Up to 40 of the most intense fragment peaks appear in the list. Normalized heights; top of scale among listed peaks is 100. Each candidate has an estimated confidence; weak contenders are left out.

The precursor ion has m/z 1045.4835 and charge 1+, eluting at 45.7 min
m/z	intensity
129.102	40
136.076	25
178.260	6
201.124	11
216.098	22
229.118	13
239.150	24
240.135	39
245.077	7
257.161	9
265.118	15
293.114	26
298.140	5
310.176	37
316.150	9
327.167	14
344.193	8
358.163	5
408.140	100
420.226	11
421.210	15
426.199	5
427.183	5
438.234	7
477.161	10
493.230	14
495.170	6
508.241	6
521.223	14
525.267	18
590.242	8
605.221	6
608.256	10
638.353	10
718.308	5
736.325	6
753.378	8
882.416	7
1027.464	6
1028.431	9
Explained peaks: 310.176 (y2); 438.234 (y3); 525.267 (y4); 638.353 (y5); 753.378 (y6); 882.416 (y7); 293.114 (b2); 408.140 (b3); 521.223 (b4); 608.256 (b5); 420.226 (y3-H2O); 508.241 (y4-NH3); 590.242 (b5-H2O); 718.308 (b6-H2O); 265.118 (a2); 493.230 (a4); 1027.464 (p-H2O); 201.124 (internal LS); 216.098 (internal SQ); 229.118 (internal DL); 245.077 (internal ED); 257.161 (internal QK); 298.140 (internal DLS-H2O); 316.150 (internal DLS); 344.193 (internal SQK); 358.163 (internal EDL); 136.076 (imm(Y))
Possible sequences:
#1 YEDLSQKY: firm, 99%
Mods: none
Elemental formula: C47H68N10O17
Bond coverage: 6 of 7
Organism: Homo sapiens

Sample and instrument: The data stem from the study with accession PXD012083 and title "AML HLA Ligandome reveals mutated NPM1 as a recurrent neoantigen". Source species: Homo sapiens. Sample conditions: clinical group: acute myeloid leukemia; extract: HLA-bound peptides (immunoprecipitation). Protease: none. How were the ions fragmented? By HCD.